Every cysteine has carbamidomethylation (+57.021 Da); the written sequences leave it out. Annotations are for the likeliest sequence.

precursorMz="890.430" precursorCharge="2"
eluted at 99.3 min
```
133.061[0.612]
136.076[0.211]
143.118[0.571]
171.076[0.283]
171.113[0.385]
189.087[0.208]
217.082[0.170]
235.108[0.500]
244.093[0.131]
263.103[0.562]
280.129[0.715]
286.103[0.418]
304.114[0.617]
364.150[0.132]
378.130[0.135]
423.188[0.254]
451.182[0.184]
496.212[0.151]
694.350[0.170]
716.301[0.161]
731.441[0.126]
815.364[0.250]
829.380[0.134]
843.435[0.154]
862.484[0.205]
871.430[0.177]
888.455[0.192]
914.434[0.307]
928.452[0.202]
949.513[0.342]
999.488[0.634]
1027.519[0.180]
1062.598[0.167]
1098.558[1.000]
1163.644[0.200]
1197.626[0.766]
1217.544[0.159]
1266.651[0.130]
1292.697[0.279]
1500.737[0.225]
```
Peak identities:
| m/z | ion |
|---|---|
| 1098.558 | b10 |
| 1197.626 | b11 |
| 280.129 | y2 |
| 999.488 | b9 |
| 304.114 | internal-STD |
| 133.061 | y1 |
| 143.118 | a2 |
| 263.103 | y2-NH3 |
| 286.103 | internal-STD-H2O |
| 171.113 | b2 |
| 171.076 | internal-ST-H2O |
| 1500.737 | b14 |
| 136.076 | imm Y |
| 189.087 | internal-ST |
| 451.182 | internal-GYTE |
| 871.430 | b8 |
| 217.082 | internal-TD |
| 843.435 | a8 |
| 496.212 | internal-TEHQ |
| 378.130 | y3-NH3 |
| 364.150 | internal-TDF |
| 1266.651 | b12-H2O |
Top hit: GILGYTEHQVVSTDFN (near certain)
Monoisotopic mass: 1778.8475 Da
Share of listed intensity explained: 68%
Backbone bonds with an ion: 7 of 15
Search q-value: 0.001
Cleavage: one end was not made by the enzyme
Order not fixed by the main ion series: G1-I2, L3-H8, S12-D14

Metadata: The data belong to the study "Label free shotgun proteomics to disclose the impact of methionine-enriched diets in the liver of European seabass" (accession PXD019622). Species sampled: Dicentrarchus labrax. Conditions of this sample: material: liver; time: 85 days of feeding. Peptides were generated by digestion with trypsin. MS used: Q Exactive.